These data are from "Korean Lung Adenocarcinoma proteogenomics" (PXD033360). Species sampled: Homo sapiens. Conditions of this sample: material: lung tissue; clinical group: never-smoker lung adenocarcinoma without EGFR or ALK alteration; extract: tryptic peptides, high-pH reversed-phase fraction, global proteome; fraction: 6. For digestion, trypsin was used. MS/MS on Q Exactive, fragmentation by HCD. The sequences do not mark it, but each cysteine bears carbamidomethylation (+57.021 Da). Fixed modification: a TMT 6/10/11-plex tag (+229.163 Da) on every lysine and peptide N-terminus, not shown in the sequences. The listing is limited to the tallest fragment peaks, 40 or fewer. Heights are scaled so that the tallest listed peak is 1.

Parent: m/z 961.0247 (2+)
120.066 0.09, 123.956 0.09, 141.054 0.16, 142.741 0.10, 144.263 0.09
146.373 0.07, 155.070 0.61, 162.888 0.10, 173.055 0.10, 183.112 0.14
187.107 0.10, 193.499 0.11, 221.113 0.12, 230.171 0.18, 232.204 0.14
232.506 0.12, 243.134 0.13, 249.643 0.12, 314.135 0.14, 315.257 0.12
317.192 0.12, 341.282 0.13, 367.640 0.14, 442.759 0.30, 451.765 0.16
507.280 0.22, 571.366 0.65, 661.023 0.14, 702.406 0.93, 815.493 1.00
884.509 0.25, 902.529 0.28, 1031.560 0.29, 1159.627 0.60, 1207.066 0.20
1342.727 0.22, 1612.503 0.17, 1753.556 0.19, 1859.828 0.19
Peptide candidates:
  LIDMLSEAGLSVIETT	0.99
Monoisotopic mass: 1920.0328 Da; Explained intensity: 53%; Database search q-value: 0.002; Protein match: Hydroxymethylglutaryl-CoA lyase, mitochondrial (HMGCL, P35914); Protein positions: 59-74; Cleavage: one end was not made by the enzyme; Residues whose order the peaks leave open: L1-D3, A8-G9, L10-E14
Annotated peaks: 120.066 y1; 221.113 y2; 571.366 b3; 702.406 b4; 815.493 b5; 902.529 b6; 1031.560 b7; 1159.627 b9; 884.509 b6-18; 315.257 a1; 187.107 SV internal; 243.134 IE internal; 230.171 tag ion